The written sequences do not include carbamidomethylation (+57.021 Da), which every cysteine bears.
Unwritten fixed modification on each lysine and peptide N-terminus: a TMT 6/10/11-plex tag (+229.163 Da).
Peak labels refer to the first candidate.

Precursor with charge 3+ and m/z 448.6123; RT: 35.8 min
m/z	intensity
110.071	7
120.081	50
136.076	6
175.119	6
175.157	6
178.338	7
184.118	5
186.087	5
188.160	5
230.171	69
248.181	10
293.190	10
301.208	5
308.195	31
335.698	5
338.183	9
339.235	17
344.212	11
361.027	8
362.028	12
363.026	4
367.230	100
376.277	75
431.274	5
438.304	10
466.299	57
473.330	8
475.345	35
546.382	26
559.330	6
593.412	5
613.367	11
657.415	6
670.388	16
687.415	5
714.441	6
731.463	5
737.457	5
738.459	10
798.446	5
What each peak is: 110.071 (imm(H)) | 120.081 (imm(F)) | 184.118 (b(1)^2) | 186.087 (internal GQ) | 230.171 (cleaved tag) | 335.698 (b(4)^2) | 339.235 (a(1)) | 367.230 (b(1)) | 376.277 (y(1)) | 438.304 (a(2)) | 466.299 (b(2)) | 475.345 (y(2)) | 546.382 (y(3)) | 613.367 (b(3)) | 657.415 (y(4)-NH3) | 670.388 (b(4)) | 714.441 (y(5)-NH3) | 731.463 (y(5)) | 798.446 (b(5))
First choice: HVFGQAVK
Est. probability: 99%
Chemical formula: C57[13C]8H104N14[15N]2O14
Precursor mass error: +1.8 ppm
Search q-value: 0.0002
Source protein: Coronin-1C (CORO1C, Q9ULV4)
Observed mass: 1342.815 Da
Stretches of unproven order: none

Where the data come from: The sample was taken from Homo sapiens. Recorded for this sample: material: lower extremity artery. For digestion, trypsin was used. MS2 spectra: HCD, acquired on TripleTOF 5600.